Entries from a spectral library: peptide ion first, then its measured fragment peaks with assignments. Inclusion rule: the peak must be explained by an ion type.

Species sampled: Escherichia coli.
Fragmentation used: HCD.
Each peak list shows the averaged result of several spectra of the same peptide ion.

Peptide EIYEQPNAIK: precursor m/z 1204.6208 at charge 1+
86.097	1	imm L/I
101.071	6	imm Q
129.103	1	y1-H2O
136.076	22	imm Y
147.113	1	y1
212.102	11	PN internal
215.139	8	a2
240.098	2	EQ-H2O internal
243.134	15	b2
258.109	5	EQ internal
260.197	2	y2
283.140	37	PNA internal
293.113	18	YE internal
331.235	7	y3
396.223	20	PNAI internal
403.161	2	YEQ-H2O internal
406.197	10	b3
411.201	2	QPNA internal
421.172	18	YEQ internal
445.279	2	y4
507.248	1	a4
534.260	2	IYEQ internal
535.238	11	b4
542.329	100	y5
653.363	16	y6-NH3
663.300	7	b5
670.388	5	y6
799.432	3	y7
927.422	2	b8-H2O
945.430	9	b8
962.497	9	y8
1058.520	2	b9
1186.614	10	parent-H2O
1187.599	7	parent-NH3
ID confidence: 99%

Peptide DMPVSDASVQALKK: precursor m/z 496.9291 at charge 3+
101.072	8	imm Q
104.053	11	imm M
129.103	58	y1-H2O
130.087	14	y1-NH3
147.113	28	y1
219.080	100	a2
247.075	13	b2
258.145	5	ASV internal
275.208	13	y2
388.293	7	y3
399.190	14	PVSD internal
414.907	17	y12 3+
422.767	6	y8 2+
459.330	17	y4
470.225	8	PVSDA internal
523.797	21	y10 2+
557.258	12	PVSDAS internal
570.362	10	y5-NH3
573.331	10	y11 2+
587.389	18	y5
621.857	33	y12 2+
686.457	8	y6
773.489	14	y7
844.527	13	y8
959.553	11	y9
1046.586	65	y10
1145.654	12	y11
ID confidence: 99%